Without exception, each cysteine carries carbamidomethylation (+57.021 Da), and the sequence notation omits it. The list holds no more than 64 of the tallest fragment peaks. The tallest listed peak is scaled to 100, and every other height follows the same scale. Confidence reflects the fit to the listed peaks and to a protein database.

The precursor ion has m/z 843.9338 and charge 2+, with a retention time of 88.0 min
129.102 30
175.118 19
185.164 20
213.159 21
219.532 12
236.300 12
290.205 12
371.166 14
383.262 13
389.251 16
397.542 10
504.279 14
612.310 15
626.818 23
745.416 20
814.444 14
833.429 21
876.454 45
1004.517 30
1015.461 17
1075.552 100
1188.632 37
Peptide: AAGGNQLAQMQLDTLR, probability 99%
Formula: C69H119N23O24S
Precursor mass error: +0.7 ppm
Cleavages seen: 9 of 15
Organism: Bacillus atrophaeus
Peaks accounted for:
| m/z | ion |
|---|---|
| 175.118 | y1 |
| 371.166 | b5 |
| 389.251 | y3 |
| 504.279 | y4 |
| 612.310 | b7 |
| 745.416 | y6 |
| 876.454 | y7 |
| 1004.517 | y8 |
| 1075.552 | y9 |
| 1188.632 | y10 |

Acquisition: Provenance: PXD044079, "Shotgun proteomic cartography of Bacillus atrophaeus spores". Biological source: Bacillus atrophaeus ATCC 9372. Sample conditions: strain: ATCC 9372; material: spores; extract: SDS-PAGE single band, trypsin digest. The protease here was trypsin. Instrument of acquisition: Q Exactive HF.